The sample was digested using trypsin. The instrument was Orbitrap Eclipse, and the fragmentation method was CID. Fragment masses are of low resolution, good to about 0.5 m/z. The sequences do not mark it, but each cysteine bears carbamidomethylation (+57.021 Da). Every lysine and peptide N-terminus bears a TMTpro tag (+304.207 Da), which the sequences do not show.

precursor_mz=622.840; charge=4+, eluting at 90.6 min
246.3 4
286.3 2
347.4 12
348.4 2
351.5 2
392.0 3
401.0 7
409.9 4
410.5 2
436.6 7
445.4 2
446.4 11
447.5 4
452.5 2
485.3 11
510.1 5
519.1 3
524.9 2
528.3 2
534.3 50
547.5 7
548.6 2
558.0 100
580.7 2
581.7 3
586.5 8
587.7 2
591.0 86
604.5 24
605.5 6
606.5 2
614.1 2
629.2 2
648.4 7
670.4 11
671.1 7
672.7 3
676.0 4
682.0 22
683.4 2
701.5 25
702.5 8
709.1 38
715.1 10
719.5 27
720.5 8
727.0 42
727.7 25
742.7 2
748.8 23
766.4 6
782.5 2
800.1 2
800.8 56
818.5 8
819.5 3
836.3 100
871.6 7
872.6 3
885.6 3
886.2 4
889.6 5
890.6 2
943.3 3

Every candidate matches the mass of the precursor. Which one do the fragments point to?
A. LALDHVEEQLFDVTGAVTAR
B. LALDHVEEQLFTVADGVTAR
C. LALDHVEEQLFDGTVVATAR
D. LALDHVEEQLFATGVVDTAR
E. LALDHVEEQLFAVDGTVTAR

It's E: LALDHVEEQLFAVDGTVTAR. Counting the matched b and y ions gives 13 for A, 13 for B, 12 for C, 15 for D and 21 for E.

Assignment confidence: high, 99%
Matched peaks:
  246.3 y2
  347.4 y3
  409.9 y8^2
  445.4 y9^2
  446.4 y4
  447.5 y4 13C
  519.1 y10^2
  547.5 y5
  548.6 y5 13C
  586.5 y6-H2O
  587.7 y6-H2O 13C
  604.5 y6
  605.5 y6 13C
  670.4 b9^2
  701.5 y7-H2O
  702.5 y7-H2O 13C
  719.5 y7
  720.5 y7 13C
  727.0 b10^2
  800.8 b11^2
  818.5 y8
  819.5 y8 13C
  836.3 b12^2
  871.6 y9-H2O
  885.6 b13^2
  889.6 y9
  890.6 y9 13C
  943.3 b14^2